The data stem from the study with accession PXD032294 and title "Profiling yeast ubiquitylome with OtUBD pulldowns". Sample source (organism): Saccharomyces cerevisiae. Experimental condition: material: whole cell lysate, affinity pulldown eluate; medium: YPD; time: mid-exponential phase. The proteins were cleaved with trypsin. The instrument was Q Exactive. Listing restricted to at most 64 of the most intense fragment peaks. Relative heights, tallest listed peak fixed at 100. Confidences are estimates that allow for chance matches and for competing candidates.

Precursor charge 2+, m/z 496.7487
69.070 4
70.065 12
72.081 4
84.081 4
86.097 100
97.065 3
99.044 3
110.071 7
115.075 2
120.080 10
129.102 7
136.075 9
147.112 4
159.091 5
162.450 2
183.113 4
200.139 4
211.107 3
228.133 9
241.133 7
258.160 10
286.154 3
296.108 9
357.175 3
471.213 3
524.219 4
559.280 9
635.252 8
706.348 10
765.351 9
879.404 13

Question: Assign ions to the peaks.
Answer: y1+ +K at 147.11; y2+ +C[Methylthio] at 296.11; y4+ +DI at 524.22; y6+ +LQ at 765.35; y7+ +N at 879.40; b2+ +IN at 228.13; y1-H2O+ at 129.10; y5-NH3+ at 635.25; b2-NH3+ at 211.11; a2+ at 200.14; internal LQD at 357.18; K-NH3 immonium at 84.08; L/I immonium at 86.10

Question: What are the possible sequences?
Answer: INLQDIC[Methylthio]K, 0.99

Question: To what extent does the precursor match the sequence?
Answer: The error is -0.2 ppm, given a calculated m/z of 496.7488.

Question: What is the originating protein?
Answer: Guanine nucleotide-binding protein alpha-1 subunit (GPA1, P08539), residues 202 to 209.

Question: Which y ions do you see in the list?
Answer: y1, y2, y4, y6 and y7.

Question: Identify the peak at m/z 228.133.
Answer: The ion b2+ accounts for m/z 228.133: the first 2 residues (IN), charge 1+.